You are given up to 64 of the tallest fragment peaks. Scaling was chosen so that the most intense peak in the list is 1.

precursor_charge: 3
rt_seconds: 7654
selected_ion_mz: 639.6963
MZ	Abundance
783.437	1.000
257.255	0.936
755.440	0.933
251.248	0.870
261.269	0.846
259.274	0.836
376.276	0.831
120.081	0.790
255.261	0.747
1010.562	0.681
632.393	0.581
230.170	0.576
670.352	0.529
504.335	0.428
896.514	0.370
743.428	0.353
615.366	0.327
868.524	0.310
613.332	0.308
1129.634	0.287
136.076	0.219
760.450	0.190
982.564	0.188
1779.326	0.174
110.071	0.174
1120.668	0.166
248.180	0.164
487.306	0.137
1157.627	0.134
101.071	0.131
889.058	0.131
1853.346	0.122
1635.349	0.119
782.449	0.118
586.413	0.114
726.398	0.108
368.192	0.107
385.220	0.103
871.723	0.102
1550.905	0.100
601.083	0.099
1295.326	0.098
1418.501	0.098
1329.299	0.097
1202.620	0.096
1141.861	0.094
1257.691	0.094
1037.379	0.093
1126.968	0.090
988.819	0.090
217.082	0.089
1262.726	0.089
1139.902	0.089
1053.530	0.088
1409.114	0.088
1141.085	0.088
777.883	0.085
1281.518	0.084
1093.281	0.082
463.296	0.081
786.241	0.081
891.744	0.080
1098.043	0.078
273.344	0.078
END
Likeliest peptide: IDRLDGIINFQQQK[TMT6plex] (confidence 99%)
Mods: a TMT 6/10/11-plex tag on K14
Formula: C82[13C]4H142N23[15N]O25
Calculated mass: 1916.0683 Da
Error: -0.6 ppm
Backbone bonds with an ion: 10 of 13
Identified fragments:
  783.437 b_7
  755.440 a_7
  376.276 y_1
  120.081 imm(F)
  1010.562 b_9
  632.393 y_3
  230.170 cleaved tag
  670.352 b_6
  504.335 y_2
  896.514 b_8
  743.428 y_4-NH3
  615.366 y_3-NH3
  868.524 a_8
  613.332 b_5
  1129.634 a_10
  760.450 y_4
  982.564 a_9
  487.306 y_2-NH3
  1157.627 b_10
  101.071 imm(Q)
  368.192 b_3-NH3
  385.220 b_3

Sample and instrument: The biological material was derived from Mytilus galloprovincialis. Conditions of this sample: run type: fraction series; material: gills; mixed conditions: control, solvent control (acetone) and TDCPP 10 µg/L at 7 and 28 days; extract: high pH reversed-phase peptide fraction; fraction: fraction 4. enzyme=trypsin. The spectra were recorded on LTQ Orbitrap Elite.